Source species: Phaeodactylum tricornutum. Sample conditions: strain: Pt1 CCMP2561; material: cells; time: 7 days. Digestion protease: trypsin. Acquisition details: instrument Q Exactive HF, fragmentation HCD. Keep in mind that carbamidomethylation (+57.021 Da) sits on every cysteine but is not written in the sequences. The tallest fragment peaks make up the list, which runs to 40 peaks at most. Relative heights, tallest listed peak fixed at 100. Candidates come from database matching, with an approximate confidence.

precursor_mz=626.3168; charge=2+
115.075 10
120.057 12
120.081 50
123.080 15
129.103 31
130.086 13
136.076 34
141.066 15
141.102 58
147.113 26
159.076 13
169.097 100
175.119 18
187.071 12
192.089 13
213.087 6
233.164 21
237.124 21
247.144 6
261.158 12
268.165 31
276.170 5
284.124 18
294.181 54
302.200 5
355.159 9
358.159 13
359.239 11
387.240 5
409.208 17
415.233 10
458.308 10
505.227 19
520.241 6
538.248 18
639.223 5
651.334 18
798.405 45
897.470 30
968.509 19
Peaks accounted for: 147.11 [y1 +K] | 294.18 [y2 +F] | 409.21 [y3 +D] | 538.25 [y4 +E] | 651.33 [y5 +L] | 798.41 [y6 +F] | 897.47 [y7 +V] | 968.51 [y8 +A] | 187.07 [b2 +AD] | 284.12 [b3 +P] | 355.16 [b4 +A] | 129.10 [y1-H2O] | 130.09 [y1-NH3] | 276.17 [y2-H2O] | 520.24 [y4-H2O] | 159.08 [a2] | 141.10 [internal PA-CO] | 169.10 [internal PA] | 213.09 [internal DP] | 233.16 [internal FL-CO] | 247.14 [internal VF] | 261.16 [internal FL] | 268.17 [internal PAV] | 358.16 [internal LED] | 415.23 [internal PAVF] | 505.23 [internal FLED] | 120.08 [imm(F)]
Proposed peptide: ADPAVFLEDFK (confidence 99%)
Elemental formula: C59H86N12O18; Mass error: +0.6 ppm; Explained intensity: 79%; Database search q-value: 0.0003; From protein: Uncharacterized protein (PTTT1_LOCUS40719, A0A8J9SDX5); Location: 217-227; Taxon: Phaeodactylum tricornutum; Measured neutral mass: 1250.619 Da; Order not fixed by the main ion series: A1-D2